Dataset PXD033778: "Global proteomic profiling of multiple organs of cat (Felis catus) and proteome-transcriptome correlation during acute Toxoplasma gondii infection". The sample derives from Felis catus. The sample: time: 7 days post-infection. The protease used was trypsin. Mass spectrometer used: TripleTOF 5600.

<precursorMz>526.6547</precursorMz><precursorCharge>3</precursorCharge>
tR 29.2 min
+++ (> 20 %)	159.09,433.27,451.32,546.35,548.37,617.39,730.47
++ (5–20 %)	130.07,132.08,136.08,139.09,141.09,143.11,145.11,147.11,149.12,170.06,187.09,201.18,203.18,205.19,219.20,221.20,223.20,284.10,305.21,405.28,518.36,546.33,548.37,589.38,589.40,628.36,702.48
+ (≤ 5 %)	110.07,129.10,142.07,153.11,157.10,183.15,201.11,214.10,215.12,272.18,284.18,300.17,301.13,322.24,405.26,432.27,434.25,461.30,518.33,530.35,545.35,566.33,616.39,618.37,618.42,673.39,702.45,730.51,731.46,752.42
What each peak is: 159.09 = imm(W); 305.21 = whole tag; 405.28 = a1; 433.27 = b1; 451.32 = y1; 518.36 = a2; 546.35 = b2; 548.37 = y2; 589.40 = a3; 617.39 = b3; 702.48 = a4; 730.47 = b4
What it could be: {"(itraq8)-QLALWNPK(itraq8)": 0.99}
Matched intensity: 56%
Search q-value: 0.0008
Order not fixed by the main ion series: W5-N6